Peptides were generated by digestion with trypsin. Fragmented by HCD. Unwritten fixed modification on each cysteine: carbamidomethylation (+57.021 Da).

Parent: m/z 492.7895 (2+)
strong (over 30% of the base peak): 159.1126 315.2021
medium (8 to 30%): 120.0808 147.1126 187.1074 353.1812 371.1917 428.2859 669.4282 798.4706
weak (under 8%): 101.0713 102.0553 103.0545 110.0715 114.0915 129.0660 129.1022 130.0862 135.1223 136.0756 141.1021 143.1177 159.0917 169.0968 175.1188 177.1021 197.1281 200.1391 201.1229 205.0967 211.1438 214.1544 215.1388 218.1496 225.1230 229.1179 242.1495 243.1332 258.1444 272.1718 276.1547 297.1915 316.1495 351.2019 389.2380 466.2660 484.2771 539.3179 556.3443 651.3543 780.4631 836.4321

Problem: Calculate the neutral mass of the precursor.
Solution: 983.564 Da, found by subtracting 1.00728 from the m/z and multiplying the difference by 2.

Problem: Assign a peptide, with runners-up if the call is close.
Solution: SVELQLPAK (99%)

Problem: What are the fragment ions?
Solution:
imm Q 101.0713
imm E 102.0553
y1-H2O 129.1022
y1-NH3 130.0862
y1 147.1126
a2 159.1126
b2-H2O 169.0968
b2 187.1074
y2-H2O 200.1391
y2-NH3 201.1229
internal LP 211.1438
internal LQ-CO 214.1544
internal EL-CO 215.1388
y2 218.1496
internal EL-H2O 225.1230
internal VE 229.1179
internal LQ 242.1495
internal EL 243.1332
y3-H2O 297.1915
y3 315.2021
b3 316.1495
internal ELQ-H2O 353.1812
internal ELQ 371.1917
y4 428.2859
precursor-NH3++ 484.2771
y5-NH3 539.3179
y5 556.3443
y6 669.4282
y7-H2O 780.4631
y7 798.4706

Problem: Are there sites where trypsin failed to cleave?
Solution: Count: 0.

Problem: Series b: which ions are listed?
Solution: b2 and b3.

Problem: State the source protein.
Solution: Amine oxidase [copper-containing] 2 (Aoc2, Q812C9), residues 94 to 102 (not unique: other genes encoding it, 1).